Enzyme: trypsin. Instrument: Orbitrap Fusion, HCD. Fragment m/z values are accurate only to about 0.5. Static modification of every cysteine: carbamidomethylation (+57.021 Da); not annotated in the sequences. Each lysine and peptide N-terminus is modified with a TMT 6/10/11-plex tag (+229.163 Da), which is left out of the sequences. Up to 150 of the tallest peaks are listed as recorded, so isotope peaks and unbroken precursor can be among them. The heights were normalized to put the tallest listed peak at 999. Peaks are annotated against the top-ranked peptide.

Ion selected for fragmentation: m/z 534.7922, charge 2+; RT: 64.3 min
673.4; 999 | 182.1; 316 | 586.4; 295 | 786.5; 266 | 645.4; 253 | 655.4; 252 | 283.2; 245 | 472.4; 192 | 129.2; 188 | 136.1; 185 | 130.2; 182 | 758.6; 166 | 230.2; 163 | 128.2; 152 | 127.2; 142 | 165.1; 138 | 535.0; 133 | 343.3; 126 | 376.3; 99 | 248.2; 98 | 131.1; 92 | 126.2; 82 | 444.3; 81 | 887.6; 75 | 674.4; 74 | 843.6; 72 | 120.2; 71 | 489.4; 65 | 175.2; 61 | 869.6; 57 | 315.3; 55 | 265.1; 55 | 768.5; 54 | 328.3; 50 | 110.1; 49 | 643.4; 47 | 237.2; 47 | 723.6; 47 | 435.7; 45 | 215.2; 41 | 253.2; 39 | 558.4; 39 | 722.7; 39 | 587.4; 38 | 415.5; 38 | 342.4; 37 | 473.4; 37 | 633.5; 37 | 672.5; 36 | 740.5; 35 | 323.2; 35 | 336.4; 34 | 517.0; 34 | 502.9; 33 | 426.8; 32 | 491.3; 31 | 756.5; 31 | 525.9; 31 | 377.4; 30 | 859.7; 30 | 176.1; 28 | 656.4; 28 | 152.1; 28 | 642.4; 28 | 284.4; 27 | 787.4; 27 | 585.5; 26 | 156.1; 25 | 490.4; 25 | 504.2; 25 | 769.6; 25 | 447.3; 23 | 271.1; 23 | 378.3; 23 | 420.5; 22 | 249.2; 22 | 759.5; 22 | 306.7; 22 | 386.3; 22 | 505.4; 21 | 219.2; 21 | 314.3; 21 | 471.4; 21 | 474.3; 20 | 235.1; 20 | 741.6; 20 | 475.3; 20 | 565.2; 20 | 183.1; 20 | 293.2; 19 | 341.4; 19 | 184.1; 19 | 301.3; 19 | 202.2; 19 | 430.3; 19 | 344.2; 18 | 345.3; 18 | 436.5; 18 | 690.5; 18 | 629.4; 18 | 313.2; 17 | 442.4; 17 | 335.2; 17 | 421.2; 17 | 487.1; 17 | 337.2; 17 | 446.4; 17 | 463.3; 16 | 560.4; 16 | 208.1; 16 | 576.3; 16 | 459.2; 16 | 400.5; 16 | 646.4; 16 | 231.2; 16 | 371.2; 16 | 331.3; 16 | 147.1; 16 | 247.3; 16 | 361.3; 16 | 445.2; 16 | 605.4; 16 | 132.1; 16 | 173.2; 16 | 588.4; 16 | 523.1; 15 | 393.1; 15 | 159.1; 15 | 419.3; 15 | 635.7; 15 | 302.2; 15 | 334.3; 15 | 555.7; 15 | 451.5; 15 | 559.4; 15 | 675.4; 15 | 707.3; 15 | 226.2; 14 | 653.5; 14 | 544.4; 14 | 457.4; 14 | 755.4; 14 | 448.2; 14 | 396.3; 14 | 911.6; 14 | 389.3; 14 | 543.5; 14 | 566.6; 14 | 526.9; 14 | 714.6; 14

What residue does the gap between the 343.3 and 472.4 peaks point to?
The spacing of 129.1 matches glutamate (E), whose residue mass is 129.0.

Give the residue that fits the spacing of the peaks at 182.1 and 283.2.
gap=101.1; residue=threonine (T); residue mass=101.0

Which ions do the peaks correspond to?
ion	m/z
y1 +Y	182.1
y2 +T	283.2
b1 +I	343.3
b2 +E	472.4
b3 +N	586.4
b4 +S	673.4
b5 +L	786.5
b6 +T	887.6
y1-NH3	165.1
b4-H2O	655.4
b5-H2O	768.5
b6-H2O	869.6
a1	315.3
a2	444.3
a3	558.4
a4	645.4
a5	758.6
imm(Y)	136.1
b2 iso1	473.4
b3 iso1	587.4
b4 iso1	674.4
b5 iso1	787.4

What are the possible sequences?
IENSLTY
Probability correct: 99%